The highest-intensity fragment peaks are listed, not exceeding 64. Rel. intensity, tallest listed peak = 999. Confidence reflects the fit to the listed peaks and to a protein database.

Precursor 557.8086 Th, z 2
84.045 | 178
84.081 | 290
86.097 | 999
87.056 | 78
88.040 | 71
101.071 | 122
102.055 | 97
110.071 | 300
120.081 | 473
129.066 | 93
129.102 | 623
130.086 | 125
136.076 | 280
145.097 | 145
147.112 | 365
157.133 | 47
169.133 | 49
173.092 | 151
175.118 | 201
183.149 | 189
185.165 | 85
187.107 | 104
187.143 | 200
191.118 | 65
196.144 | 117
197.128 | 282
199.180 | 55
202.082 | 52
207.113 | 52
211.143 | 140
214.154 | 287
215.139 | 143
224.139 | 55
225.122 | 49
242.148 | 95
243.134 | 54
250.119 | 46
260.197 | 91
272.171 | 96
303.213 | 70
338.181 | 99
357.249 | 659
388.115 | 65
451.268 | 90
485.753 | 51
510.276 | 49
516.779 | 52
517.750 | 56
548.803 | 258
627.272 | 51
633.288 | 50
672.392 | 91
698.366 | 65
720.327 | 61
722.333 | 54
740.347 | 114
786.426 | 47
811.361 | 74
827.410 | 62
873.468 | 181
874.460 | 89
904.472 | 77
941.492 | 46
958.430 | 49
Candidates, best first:
* QISNDSIPLK - 0.99
Mods: none; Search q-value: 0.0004; Source protein: Thioredoxin domain-containing protein (A0A7M7LMU8); Protein positions: 277-286; Measured neutral mass: 1113.603 Da; Stretches of unproven order: Q1-I2, D5-I7
Fragment ions: 147.112: y1 | 260.197: y2 | 357.249: y3 | 672.392: y6 | 786.426: y7 | 873.468: y8 | 242.148: b2 | 129.102: y1-H2O | 130.086: y1-NH3 | 224.139: b2-H2O | 225.122: b2-NH3 | 627.272: b6-H2O | 101.071: a1 | 214.154: a2 | 548.803: p-H2O^2 | 84.045: immonium Q-NH3 | 84.081: immonium K-NH3 | 86.097: immonium L/I | 87.056: immonium N | 88.040: immonium D

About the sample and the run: The sample originates from Nasonia vitripennis. Cleaved with trypsin. Mass spectrometer: Q Exactive HF.